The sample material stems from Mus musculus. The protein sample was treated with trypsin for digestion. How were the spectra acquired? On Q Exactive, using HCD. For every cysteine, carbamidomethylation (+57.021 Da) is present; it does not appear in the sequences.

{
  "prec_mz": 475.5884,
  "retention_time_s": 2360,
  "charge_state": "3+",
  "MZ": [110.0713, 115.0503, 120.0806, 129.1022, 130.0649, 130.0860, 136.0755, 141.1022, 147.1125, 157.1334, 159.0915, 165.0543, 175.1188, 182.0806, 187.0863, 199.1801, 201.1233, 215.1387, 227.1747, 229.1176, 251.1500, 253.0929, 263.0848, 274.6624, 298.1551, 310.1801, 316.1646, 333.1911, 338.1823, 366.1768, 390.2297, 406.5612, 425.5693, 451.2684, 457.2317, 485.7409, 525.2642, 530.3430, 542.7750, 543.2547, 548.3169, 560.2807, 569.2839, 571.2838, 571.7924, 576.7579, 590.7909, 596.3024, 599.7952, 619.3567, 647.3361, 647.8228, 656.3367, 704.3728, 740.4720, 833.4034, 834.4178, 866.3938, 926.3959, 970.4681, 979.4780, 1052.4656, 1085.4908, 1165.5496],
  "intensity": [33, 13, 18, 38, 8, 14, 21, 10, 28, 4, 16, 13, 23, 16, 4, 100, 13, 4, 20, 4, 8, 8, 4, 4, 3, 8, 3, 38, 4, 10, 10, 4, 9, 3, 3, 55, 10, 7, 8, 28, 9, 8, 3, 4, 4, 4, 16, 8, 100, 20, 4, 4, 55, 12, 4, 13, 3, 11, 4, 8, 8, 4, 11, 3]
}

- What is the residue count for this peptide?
  10 residues long.

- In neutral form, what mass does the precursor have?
  That works out to 1423.743 Da: (m/z − 1.00728) × 3.

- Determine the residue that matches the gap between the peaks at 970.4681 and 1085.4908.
  The residue matching the gap of 115.0227 is aspartate (D), residue mass 115.0269.

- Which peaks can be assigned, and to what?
  immonium H = 110.0713, y(1)-H2O+ = 129.1022, y(1)-NH3+ = 130.0860, y(1)+ = 147.1125, immonium W = 159.0915, a(2)+ = 199.1801, int. LD-CO = 201.1233, b(2)+ = 227.1747, int. LD = 229.1176, int. DH = 253.0929, y(2)-NH3+ = 316.1646, y(2)+ = 333.1911, int. LDH = 366.1768, y(6)++ = 485.7409, y(7)++ = 543.2547, y(8)-H2O++ = 590.7909, y(8)++ = 599.7952, y(9)-H2O++ = 647.3361, y(9)-NH3++ = 647.8228, y(9)++ = 656.3367, y(4)+ = 704.3728, y(5)+ = 833.4034, y(6)+ = 970.4681, y(7)+ = 1085.4908

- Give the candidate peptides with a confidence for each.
  IILDHEK[GG]EWK, 99%

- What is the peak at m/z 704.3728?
  m/z 704.3728 corresponds to y(4)+, i.e. the last 4 residues (KEWK), charge 1+.

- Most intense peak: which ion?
  The signal at m/z 199.1801 is annotated a(2)+: the first 2 residues (II), charge 1+, minus CO.

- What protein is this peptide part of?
  Arginine--tRNA ligase, cytoplasmic (Rars1, Q9D0I9), residues 564 to 573.